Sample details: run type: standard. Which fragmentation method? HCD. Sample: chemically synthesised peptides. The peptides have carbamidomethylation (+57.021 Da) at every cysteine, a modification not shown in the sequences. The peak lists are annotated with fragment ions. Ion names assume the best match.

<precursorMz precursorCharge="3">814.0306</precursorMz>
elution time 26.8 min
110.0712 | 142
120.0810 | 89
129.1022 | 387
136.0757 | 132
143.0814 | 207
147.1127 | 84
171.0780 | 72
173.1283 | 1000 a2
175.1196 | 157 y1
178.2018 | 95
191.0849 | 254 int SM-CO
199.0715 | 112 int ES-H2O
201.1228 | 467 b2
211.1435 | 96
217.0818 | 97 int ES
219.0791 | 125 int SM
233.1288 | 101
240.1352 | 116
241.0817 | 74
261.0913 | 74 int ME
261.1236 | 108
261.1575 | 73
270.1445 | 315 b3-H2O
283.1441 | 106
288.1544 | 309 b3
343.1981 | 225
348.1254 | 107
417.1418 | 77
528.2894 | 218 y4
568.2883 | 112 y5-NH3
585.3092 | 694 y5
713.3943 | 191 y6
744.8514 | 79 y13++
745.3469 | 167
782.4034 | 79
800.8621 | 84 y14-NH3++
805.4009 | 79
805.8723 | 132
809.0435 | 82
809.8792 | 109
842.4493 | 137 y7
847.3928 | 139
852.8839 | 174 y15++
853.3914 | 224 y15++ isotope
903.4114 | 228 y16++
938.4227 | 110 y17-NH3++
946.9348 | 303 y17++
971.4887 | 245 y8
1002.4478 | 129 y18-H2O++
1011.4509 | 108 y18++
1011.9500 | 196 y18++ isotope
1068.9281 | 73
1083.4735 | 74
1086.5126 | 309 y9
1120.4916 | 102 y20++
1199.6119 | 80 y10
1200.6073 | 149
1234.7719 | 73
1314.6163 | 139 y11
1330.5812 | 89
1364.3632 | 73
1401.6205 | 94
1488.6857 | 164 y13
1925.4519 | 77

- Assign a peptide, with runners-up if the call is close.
  SLSMESTSESSDLDEEKGPQQR
ID confidence: confident, 99%